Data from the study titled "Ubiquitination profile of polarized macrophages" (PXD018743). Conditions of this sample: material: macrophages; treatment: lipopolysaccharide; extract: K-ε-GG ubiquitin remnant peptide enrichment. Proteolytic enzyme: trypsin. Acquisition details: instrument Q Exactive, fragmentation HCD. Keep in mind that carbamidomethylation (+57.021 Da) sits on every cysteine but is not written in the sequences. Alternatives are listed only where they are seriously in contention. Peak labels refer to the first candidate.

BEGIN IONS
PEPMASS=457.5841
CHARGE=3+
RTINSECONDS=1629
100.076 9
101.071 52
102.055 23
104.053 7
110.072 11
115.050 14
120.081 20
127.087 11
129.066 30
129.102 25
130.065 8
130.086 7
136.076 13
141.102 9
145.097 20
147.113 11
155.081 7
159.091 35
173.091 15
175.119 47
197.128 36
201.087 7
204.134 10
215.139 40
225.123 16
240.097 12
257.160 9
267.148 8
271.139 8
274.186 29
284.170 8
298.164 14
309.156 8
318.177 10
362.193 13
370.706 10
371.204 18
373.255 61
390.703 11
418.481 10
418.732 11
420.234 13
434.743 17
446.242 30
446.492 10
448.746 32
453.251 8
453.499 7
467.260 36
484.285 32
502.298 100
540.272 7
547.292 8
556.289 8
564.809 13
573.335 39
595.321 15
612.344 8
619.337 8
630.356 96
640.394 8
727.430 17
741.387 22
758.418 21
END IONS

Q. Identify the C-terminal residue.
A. Arginine, symbol R.

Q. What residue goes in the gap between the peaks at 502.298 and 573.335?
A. A difference of 71.037 is observed; it matches alanine (A), residue mass 71.037.

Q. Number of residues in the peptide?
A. 11 residues.

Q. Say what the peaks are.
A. 175.119 y1 +R, 274.186 y2 +V, 373.255 y3 +V, 502.298 y4 +E, 573.335 y5 +A, 630.356 y6 +G, 758.418 y7 +Q, 564.809 y9^2 +K(+114.04)Q, 741.387 b5, 257.160 y2-NH3, 484.285 y4-H2O, 612.344 y6-H2O, 370.706 y7-H2O^2, 225.123 b2-H2O, 467.260 b3-H2O, 595.321 b4-H2O, 298.164 b4-H2O^2, 362.193 b5-H2O^2, 390.703 b6-H2O^2, 540.272 b9-H2O^2, 102.055 a1, 215.139 a2, 129.066 int. GA, 173.091 int. AE-CO, 201.087 int. AE, 371.204 int. K(+114.04)Q, 101.071 Imm-Q

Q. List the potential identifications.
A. ELK(+114.04)QQGAEVVR
Probability: 99%
Other contenders: none

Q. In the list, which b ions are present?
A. b5.

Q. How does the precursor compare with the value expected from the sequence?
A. The m/z calculates to 457.5844, so the error is -0.7 ppm.

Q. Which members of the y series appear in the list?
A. y1, y2, y3, y4, y5, y6, y7 and y9.

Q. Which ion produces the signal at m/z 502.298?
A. The ion y4 gives the peak at m/z 502.298; it corresponds to the last 4 residues (EVVR), charge 1+.